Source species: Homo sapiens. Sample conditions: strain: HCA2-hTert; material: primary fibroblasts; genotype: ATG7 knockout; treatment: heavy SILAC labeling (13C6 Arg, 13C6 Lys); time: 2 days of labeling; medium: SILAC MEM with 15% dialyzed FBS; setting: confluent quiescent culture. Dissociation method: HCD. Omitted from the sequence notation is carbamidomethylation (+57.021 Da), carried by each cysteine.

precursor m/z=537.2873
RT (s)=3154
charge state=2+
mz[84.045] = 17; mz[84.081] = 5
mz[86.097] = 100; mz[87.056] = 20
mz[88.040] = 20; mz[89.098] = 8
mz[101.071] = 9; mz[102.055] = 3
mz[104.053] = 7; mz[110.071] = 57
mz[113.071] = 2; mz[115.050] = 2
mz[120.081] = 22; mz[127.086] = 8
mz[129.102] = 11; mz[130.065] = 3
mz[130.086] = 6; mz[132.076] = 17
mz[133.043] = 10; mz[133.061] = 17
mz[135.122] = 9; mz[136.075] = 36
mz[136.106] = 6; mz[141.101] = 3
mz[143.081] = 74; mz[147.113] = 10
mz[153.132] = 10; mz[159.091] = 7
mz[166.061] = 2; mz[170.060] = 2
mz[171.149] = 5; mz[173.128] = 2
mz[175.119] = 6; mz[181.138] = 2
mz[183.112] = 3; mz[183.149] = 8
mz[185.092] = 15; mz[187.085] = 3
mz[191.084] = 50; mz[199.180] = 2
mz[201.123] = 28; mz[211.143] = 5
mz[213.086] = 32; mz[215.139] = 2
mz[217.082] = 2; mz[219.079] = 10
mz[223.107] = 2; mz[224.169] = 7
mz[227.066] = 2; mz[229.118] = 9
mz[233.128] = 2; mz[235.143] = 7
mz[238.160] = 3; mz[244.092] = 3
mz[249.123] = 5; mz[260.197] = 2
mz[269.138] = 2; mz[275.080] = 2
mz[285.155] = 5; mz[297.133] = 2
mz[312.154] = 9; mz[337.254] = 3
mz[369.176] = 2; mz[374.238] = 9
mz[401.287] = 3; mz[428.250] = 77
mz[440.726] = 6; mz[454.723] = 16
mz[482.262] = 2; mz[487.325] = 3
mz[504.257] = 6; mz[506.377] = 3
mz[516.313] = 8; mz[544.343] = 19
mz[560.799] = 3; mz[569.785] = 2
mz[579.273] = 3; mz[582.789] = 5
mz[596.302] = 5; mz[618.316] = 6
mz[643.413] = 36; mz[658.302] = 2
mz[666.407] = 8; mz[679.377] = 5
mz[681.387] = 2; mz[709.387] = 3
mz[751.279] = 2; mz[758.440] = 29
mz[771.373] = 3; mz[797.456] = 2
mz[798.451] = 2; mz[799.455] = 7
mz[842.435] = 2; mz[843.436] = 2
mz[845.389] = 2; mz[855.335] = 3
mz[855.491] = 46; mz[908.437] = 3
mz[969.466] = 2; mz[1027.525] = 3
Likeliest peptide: SMPDVGLNLK
Posterior probability: 99%
Elemental formula: C46H80N12O15S; Calculated mass: 1072.5587 Da; Mass error: +1.3 ppm; Intensity explained: 44%; From protein: Neuroblast differentiation-associated protein AHNAK (AHNAK, Q09666); Position in protein: 1580-1589; Measured neutral mass: 1072.560 Da; Order taken from the database: S1-M2
Labelled peaks: 84.08 -> K-NH3 immonium | 86.10 -> L/I immonium | 87.06 -> N immonium | 88.04 -> D immonium | 104.05 -> M immonium | 129.10 -> y1-H2O | 130.09 -> y1-NH3 | 147.11 -> y1 | 191.08 -> a2 | 219.08 -> b2 | 260.20 -> y2 | 285.16 -> int. GLN | 312.15 -> int. PDV | 369.18 -> int. PDVG | 374.24 -> y3 | 428.25 -> y8++ | 482.26 -> int. PDVGL | 487.33 -> y4 | 544.34 -> y5 | 596.30 -> int. PDVGLN | 643.41 -> y6 | 758.44 -> y7 | 855.49 -> y8